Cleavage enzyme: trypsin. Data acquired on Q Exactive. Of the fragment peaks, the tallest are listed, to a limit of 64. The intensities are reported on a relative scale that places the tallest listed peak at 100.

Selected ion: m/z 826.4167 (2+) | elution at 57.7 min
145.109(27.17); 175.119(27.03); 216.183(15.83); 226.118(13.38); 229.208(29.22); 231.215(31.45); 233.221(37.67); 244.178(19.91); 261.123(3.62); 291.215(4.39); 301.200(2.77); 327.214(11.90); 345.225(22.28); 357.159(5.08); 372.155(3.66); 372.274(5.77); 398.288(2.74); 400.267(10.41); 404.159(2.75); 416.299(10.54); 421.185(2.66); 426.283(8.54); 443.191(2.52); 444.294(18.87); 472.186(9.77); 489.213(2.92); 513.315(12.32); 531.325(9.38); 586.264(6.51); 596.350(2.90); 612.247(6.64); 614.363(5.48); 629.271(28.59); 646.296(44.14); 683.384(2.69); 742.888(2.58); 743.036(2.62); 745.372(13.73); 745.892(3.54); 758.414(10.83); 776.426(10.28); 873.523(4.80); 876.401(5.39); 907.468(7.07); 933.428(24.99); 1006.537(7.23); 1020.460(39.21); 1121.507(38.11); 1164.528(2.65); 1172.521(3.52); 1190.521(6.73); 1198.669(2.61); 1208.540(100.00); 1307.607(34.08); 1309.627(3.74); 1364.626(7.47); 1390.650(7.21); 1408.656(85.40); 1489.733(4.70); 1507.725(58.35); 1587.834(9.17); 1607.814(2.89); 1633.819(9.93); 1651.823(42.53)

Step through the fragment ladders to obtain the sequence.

The precursor at m/z 826.4167, charge 2+, has a neutral mass of 1650.819 Da.

From a start of water plus a proton (19.018), the y ions read from the C-terminal end:
y1 175.119: +156.101 = R
y3 421.185: +246.066 = possibly D + M (order not shown)
y5 646.296: +225.111 = possibly P + Q (order not shown)
y6 745.372: +99.076 = V
y7 876.401: +131.029 = M
y8 933.428: +57.027 = G
y9 1020.460: +87.032 = S
y10 1121.507: +101.047 = T
y11 1208.540: +87.033 = S
y12 1307.607: +99.067 = V
y13 1408.656: +101.049 = T
MH+ - last y ion: 243.17 = V with the terminal +144.10

Reading from the N-terminal end, the b series starts at a proton (1.007):
b1 244.178: +243.171 = V with the terminal +144.10
b2 345.225: +101.047 = T
b3 444.294: +99.069 = V
b4 531.325: +87.031 = S
b? 776.426: +245.101 = possibly M + N (order not shown)
b? 907.468: +131.042 = M
b? 1006.537: +99.069 = V

Putting the steps together: (+144.10)-VTVSTSGMV{225.111}{246.066}R. This is not a full sequence.

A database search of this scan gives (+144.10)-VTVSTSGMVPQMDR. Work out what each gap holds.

- PQ: calculated 225.111, observed 225.111
- MD: calculated 246.067, observed 246.066
Whole peptide: calculated 1650.819 Da, measured 1650.819.

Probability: 0.99
Peaks accounted for: 145.109: whole tag | 175.119: y1 | 216.183: a1 | 226.118: int PQ | 244.178: b1 | 327.214: b2-H2O | 345.225: b2 | 357.159: int PQM | 404.159: y3-NH3 | 416.299: a3 | 421.185: y3 | 426.283: b3-H2O | 444.294: b3 | 472.186: int PQMD | 513.315: b4-H2O | 531.325: b4 | 614.363: b5-H2O | 629.271: y5-NH3 | 646.296: y5 | 745.372: y6 | 758.414: b7-H2O | 776.426: b7 | 876.401: y7 | 907.468: b8 | 933.428: y8 | 1006.537: b9 | 1020.460: y9 | 1121.507: y10 | 1190.521: y11-H2O | 1208.540: y11 | 1307.607: y12 | 1390.650: y13-H2O | 1408.656: y13 | 1651.823: p